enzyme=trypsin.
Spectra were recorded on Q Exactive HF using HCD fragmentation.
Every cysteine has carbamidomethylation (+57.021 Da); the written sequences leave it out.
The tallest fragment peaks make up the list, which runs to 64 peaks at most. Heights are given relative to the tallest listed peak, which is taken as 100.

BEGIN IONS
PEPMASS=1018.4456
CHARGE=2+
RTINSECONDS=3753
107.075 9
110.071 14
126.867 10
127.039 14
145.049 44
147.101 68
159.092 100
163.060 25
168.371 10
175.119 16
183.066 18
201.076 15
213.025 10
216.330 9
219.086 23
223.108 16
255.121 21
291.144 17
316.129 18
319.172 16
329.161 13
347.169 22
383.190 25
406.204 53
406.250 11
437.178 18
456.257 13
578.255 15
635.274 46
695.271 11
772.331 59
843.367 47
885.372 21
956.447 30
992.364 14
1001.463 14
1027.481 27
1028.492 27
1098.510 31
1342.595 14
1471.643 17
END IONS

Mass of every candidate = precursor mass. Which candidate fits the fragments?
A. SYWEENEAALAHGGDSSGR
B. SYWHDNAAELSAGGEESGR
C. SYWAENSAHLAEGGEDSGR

A, i.e. SYWEENEAALAHGGDSSGR. Tally of matched b and y ions: 12 for A, 3 for B and 3 for C.

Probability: 0.99
Identified fragments:
110.071 H immonium
159.092 W immonium
175.119 y1
223.108 a2
316.129 int. WE
319.172 y3
406.204 y4
437.178 b3
578.255 y6
635.274 y7
695.271 b5
772.331 y8
843.367 y9
956.447 y10
992.364 b8-NH3
1027.481 y11
1028.492 y11 isotope
1098.510 y12